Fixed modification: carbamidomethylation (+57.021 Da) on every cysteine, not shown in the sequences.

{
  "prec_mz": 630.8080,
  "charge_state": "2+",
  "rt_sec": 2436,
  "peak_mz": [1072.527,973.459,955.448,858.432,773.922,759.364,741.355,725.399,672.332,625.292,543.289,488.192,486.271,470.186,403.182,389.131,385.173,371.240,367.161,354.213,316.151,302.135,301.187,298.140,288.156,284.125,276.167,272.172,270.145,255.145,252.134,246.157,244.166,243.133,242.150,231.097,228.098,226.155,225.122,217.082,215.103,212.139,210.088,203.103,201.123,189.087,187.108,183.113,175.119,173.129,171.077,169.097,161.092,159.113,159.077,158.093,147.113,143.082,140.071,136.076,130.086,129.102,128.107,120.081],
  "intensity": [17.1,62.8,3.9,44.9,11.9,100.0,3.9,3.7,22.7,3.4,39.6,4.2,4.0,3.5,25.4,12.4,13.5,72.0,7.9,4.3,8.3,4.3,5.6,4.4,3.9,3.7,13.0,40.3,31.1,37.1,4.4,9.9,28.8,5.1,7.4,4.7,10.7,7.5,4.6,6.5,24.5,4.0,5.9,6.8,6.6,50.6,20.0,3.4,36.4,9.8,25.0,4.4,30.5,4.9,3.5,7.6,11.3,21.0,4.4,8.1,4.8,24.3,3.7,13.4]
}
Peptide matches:
1. STVDVSEGDVPR - 0.99
Modifications: none
Formula: C51H85N15O22
Intensity explained: 76%
Cleavages seen: 10 of 11
Source protein: Efflux transporter, RND family, MFP subunit (TDE_2284, Q73KD4)
Residues whose order the peaks leave open: S1-T2
What each peak is: 175.119 y1; 272.172 y2; 371.240 y3; 486.271 y4; 543.289 y5; 672.332 y6; 759.364 y7; 858.432 y8; 973.459 y9; 1072.527 y10; 189.087 b2; 288.156 b3; 403.182 b4; 158.093 y1-NH3; 255.145 y2-NH3; 354.213 y3-NH3; 741.355 y7-H2O; 955.448 y9-H2O; 171.077 b2-H2O; 270.145 b3-H2O; 385.173 b4-H2O; 161.092 a2; 159.113 int. VS-CO; 169.097 int. VS-H2O; 173.129 int. TV-CO; 183.113 int. TV-H2O; 187.108 int. VS; 201.123 int. TV; 215.103 int. VD; 217.082 int. SE; 284.125 int. DVS-H2O; 298.140 int. TVD-H2O; 302.135 int. DVS; 316.151 int. TVD; 389.131 int. SEGD

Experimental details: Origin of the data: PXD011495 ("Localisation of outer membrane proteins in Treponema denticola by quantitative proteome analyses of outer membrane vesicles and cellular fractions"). Sampled organism(s): Treponema denticola ATCC 35405. The sample: strain: ATCC 35405. The proteins were cleaved with trypsin. The instrument was Q Exactive, and the fragmentation method was HCD.